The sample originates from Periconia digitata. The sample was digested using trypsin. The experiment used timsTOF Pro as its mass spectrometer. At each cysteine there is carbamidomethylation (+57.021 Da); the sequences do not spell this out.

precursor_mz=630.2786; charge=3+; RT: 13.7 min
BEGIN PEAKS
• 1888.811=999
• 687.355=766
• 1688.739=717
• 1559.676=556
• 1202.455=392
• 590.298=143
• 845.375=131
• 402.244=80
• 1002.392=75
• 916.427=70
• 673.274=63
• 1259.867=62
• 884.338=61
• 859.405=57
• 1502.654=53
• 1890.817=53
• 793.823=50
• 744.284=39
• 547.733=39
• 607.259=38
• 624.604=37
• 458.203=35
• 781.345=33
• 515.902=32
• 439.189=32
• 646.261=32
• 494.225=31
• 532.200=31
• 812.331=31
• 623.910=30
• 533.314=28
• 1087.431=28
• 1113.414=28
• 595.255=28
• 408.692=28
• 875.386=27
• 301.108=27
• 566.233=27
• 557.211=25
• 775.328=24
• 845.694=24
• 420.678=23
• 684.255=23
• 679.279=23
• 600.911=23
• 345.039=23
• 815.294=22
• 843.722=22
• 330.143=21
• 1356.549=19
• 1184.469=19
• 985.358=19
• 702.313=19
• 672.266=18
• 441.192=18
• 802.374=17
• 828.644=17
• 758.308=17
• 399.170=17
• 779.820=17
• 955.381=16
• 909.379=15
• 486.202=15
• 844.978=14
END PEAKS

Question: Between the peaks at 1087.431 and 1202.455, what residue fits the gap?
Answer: The observed gap, 115.024, agrees with the residue mass of aspartate (D), 115.027.

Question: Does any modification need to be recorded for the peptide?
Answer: Negative.

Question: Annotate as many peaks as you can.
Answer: 402.244 -> y3; 590.298 -> y5; 687.355 -> y6; 802.374 -> y7; 859.405 -> y8; 916.427 -> y9; 494.225 -> y10^2; 1502.654 -> y15; 1559.676 -> y16; 1688.739 -> y17; 909.379 -> y18^2; 1087.431 -> b12; 1202.455 -> b13; 1356.549 -> b15; 744.284 -> b16^2; 793.823 -> b17^2; 399.170 -> b8-H2O^2; 884.338 -> b9-H2O; 955.381 -> b10-H2O; 1184.469 -> b13-H2O; 624.604 -> prec-NH3^3; 1888.811 -> prec; 301.108 -> int AGGD

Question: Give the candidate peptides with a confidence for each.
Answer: AEEGGSHFSAGGDPGMVQR (prob. 0.99)

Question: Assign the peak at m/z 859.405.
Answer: The peak at m/z 859.405 is y8: the last 8 residues (GDPGMVQR), charge 1+.